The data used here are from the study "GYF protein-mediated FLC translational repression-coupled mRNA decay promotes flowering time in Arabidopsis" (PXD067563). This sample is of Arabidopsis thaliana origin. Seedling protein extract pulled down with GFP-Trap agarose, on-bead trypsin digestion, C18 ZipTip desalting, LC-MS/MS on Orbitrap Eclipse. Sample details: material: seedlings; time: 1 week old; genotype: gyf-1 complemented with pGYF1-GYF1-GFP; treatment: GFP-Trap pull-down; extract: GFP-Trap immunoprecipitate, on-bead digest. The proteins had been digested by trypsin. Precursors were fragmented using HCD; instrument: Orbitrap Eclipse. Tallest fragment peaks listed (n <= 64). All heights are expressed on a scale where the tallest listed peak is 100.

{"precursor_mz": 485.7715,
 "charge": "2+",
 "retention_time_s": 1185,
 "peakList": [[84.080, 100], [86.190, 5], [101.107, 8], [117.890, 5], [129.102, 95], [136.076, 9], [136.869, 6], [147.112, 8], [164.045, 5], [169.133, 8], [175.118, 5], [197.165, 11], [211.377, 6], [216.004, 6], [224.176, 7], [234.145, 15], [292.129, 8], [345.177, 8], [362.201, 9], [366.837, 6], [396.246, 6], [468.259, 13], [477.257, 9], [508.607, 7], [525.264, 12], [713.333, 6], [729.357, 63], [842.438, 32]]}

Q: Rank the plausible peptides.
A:
1. KLGFYQSK: 99%

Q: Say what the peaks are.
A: 84.08 K-NH3 immonium; 101.11 a1+; 129.10 y1-H2O+; 136.08 Y immonium; 147.11 y1+; 224.18 b2-H2O+; 234.15 y2+; 345.18 y3-NH3+; 362.20 y3+; 477.26 prec-NH3++; 525.26 y4+; 729.36 y6+; 842.44 y7+